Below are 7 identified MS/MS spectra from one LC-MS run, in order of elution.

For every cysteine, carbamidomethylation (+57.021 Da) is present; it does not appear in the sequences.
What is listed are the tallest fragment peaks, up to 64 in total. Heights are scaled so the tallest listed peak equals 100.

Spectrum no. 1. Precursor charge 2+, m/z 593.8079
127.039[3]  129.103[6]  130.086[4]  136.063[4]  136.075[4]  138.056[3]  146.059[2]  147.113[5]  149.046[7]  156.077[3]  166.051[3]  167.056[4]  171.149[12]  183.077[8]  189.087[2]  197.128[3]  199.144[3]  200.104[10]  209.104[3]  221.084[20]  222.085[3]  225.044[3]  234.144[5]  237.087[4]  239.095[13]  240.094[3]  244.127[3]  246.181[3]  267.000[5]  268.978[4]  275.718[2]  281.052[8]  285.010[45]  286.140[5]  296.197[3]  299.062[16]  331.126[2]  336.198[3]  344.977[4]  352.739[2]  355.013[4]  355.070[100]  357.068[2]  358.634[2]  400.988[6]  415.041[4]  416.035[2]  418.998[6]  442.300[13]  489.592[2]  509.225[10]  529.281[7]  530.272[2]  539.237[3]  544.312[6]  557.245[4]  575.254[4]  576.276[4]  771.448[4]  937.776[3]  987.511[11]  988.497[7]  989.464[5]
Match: AQSENSQPVVK
Reliability: strong
Next best: none in contention
Formula: C49H83N15O19; Error: +1.9 ppm; Intensity explained: 13%
Fragment annotation: [(442.300, "y4"), (987.511, "y9"), (200.104, "b2"), (183.077, "b2-NH3"), (129.103, "y1-H2O"), (147.113, "y1"), (130.086, "y1-NH3"), (246.181, "y2")]

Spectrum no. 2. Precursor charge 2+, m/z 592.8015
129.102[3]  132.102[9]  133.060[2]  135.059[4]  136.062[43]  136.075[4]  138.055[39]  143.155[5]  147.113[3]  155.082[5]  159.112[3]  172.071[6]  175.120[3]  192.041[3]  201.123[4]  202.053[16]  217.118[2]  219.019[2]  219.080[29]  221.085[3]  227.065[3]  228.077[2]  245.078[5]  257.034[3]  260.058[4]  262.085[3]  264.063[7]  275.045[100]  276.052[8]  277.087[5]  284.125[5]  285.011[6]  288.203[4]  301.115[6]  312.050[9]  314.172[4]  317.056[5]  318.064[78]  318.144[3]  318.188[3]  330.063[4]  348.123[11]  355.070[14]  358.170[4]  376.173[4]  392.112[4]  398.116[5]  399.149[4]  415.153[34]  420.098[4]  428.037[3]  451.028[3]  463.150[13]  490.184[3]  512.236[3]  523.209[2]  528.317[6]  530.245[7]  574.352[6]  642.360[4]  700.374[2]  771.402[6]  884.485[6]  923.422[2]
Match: NGELENPQGVK
Reliability: strong
Next best: none in contention
Formula: C49H81N15O19; Error: +4.3 ppm; Intensity explained: 7%
Fragment annotation: [(301.115, "b3"), (528.317, "y5"), (884.485, "y8"), (771.402, "y7"), (172.071, "b2"), (642.360, "y6"), (129.102, "y1-H2O"), (147.113, "y1")]

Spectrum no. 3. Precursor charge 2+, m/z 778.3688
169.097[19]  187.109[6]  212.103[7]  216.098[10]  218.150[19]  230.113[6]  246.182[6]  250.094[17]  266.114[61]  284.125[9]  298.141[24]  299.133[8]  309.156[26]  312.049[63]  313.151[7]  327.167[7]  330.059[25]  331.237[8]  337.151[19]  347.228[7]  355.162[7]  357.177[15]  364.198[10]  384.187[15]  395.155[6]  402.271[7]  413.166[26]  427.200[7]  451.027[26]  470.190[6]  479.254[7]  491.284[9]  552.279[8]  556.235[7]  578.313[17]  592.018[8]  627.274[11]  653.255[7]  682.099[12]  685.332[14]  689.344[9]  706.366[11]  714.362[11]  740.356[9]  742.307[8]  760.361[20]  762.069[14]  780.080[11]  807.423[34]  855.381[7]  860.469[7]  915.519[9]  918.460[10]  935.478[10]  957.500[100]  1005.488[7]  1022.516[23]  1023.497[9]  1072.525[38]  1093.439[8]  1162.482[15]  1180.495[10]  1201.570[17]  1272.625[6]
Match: EGPAEDPSNQEAIAK
Reliability: very strong
Next best: none in contention
Formula: C64H102N18O27; Error: +4.4 ppm; Intensity explained: 39%
Fragment annotation: [(957.500, "y9"), (266.114, "b3-H2O"), (1072.525, "y10"), (413.166, "internal PAED"), (298.141, "internal PAE"), (337.151, "b4-H2O"), (218.150, "y2"), (1201.570, "y11"), (685.332, "y13(2+)"), (627.274, "internal PSNQEA"), (284.125, "b3"), (331.237, "y3"), (299.133, "internal PSN"), (402.271, "y4"), (355.162, "b4"), (479.254, "y9(2+)"), (327.167, "a4"), (556.235, "internal PSNQE")]

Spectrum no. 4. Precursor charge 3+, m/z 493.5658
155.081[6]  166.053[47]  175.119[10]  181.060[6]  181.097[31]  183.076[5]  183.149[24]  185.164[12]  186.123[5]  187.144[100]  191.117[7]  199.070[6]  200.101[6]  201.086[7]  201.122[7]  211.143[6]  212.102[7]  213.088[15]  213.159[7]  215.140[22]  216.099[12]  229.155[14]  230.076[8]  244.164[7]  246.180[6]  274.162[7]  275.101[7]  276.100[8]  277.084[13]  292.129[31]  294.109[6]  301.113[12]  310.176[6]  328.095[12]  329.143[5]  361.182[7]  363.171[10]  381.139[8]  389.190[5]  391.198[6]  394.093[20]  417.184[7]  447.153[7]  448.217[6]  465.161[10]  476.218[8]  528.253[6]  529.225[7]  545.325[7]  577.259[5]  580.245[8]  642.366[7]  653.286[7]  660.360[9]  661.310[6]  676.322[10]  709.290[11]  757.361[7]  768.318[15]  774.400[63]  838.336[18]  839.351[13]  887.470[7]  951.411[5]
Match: [Gln->pyro-Glu]-QPAHYEEIHM[Oxidation]PK
Reliability: strong
Next best: none in contention
Formula: C66H95N17O20S; Error: +6.5 ppm; Intensity explained: 14%
Fragment annotation: [(181.097, "a2"), (838.336, "b7"), (709.290, "b6"), (476.218, "b8(2+)"), (580.245, "b5"), (417.184, "b4"), (244.164, "y2"), (391.198, "y3"), (528.253, "y4"), (951.411, "b8"), (389.190, "a4")]

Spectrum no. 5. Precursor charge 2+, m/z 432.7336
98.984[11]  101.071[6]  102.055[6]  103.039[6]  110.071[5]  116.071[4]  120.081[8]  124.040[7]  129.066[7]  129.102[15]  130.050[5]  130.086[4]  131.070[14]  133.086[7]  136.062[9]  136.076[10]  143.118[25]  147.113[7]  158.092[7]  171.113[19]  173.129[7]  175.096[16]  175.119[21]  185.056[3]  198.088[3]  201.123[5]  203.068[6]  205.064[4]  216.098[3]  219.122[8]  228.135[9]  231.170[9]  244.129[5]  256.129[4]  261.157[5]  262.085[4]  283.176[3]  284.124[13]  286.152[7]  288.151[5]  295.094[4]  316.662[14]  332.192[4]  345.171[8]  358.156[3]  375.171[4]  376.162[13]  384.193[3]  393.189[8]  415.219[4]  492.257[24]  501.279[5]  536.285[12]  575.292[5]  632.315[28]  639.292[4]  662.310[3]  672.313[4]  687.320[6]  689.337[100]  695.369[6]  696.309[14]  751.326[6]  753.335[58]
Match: AGSLGFANK
Reliability: strong
Next best: none in contention
Formula: C38H61N11O12; Error: +2.9 ppm; Intensity explained: 12%
Fragment annotation: [(129.102, "y1-H2O"), (536.285, "y5"), (120.081, "imm(F)"), (129.066, "b2"), (147.113, "y1"), (101.071, "a2"), (261.157, "y2"), (244.129, "y2-NH3"), (130.086, "y1-NH3"), (332.192, "y3"), (216.098, "b3"), (198.088, "b3-H2O")]

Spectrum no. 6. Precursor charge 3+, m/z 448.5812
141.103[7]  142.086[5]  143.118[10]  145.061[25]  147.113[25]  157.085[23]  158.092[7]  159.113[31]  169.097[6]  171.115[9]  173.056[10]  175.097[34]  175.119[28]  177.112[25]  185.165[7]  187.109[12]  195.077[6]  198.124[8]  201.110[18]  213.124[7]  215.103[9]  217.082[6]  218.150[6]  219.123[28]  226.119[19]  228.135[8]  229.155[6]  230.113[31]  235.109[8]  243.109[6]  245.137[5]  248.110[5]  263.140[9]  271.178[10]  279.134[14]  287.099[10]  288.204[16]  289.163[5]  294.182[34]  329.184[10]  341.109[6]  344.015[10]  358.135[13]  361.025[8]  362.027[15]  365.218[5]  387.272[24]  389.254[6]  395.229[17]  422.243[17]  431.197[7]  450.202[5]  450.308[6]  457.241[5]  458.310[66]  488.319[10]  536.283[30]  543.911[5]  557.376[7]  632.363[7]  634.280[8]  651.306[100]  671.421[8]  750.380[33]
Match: TQVQTDNVAVLR
Reliability: very strong
Next best: none in contention
Formula: C56H98N18O20; Error: +1.0 ppm; Intensity explained: 22%
Fragment annotation: [(458.310, "y4"), (230.113, "b2"), (175.119, "y1"), (387.272, "y3"), (288.204, "y2"), (271.178, "y2-NH3"), (329.184, "b3"), (671.421, "y6"), (158.092, "y1-NH3"), (557.376, "y5"), (457.241, "b4")]
Another precursor seems to contribute: GSVDNGAFK, charge 2, m/z 447.72; its peaks: b2 145.061, y1 147.113, y2 294.182, y3 365.218, y4 422.243, y5 536.283, y7 750.380

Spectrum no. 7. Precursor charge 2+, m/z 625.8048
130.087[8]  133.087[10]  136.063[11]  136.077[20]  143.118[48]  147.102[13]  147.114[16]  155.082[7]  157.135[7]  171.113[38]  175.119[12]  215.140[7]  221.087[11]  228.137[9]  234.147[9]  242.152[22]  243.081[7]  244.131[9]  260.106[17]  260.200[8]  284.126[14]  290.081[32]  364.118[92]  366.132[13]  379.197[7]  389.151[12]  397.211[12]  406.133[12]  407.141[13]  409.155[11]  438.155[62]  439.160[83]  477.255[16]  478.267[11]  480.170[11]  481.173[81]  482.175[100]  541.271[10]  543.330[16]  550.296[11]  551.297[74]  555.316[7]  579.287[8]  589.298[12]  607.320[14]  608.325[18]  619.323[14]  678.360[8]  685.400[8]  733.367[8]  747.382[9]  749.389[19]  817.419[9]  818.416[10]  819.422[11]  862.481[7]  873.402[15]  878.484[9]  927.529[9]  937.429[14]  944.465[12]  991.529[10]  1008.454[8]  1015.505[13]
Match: VCEIAVEVGM[Oxidation]K
Reliability: strong
Next best: none in contention
Formula: C52H91N13O18S2; Error: -7.7 ppm; Intensity explained: 9%
Fragment annotation: [(749.389, "y7"), (260.106, "b2"), (147.114, "y1"), (389.151, "b3"), (991.529, "y9"), (927.529, "y9-CH4SO"), (579.287, "y5"), (130.087, "y1-NH3"), (678.360, "y6"), (862.481, "y8")]

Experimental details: Proteins were subjected to digestion with trypsin. MS/MS on Orbitrap Exploris 240, fragmentation by HCD.